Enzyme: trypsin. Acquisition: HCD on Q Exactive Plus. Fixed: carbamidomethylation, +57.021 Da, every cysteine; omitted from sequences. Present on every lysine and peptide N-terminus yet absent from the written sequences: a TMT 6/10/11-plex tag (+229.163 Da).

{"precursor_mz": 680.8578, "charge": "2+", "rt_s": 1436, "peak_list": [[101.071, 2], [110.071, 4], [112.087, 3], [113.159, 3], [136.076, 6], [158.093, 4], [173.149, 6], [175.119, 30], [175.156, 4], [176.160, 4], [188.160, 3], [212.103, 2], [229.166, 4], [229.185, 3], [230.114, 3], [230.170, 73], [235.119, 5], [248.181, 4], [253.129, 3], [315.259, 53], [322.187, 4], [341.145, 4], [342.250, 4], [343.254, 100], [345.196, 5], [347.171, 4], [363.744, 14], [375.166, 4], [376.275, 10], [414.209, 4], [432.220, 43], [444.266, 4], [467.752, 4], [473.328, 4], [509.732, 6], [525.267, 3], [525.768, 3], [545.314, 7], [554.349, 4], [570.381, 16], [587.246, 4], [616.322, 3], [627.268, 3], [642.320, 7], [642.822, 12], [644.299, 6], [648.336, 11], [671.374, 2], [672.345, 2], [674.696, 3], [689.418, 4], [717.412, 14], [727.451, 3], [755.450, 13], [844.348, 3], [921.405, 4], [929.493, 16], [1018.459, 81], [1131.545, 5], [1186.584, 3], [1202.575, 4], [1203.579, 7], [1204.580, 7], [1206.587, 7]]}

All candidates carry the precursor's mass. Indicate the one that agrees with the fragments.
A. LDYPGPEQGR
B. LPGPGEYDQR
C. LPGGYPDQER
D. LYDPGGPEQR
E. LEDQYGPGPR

C, sequence LPGGYPDQER.

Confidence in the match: 0.99
Fragment assignments: 175.119 = y1 | 432.220 = y3 | 644.299 = y5 | 921.405 = y8 | 1018.459 = y9 | 509.732 = y9 2+ | 343.254 = b1 | 554.349 = b4 | 717.412 = b5 | 929.493 = b7 | 1186.584 = b9 | 158.093 = y1-NH3 | 414.209 = y3-H2O | 627.268 = y5-NH3 | 315.259 = a1 | 689.418 = a5 | 672.345 = p-NH3 2+ | 212.103 = internal PGG | 341.145 = internal PDQ | 375.166 = internal PGGY | 587.246 = internal PGGYPD | 101.071 = imm Q | 112.087 = imm R-NH3 | 136.076 = imm Y | 230.170 = intact tag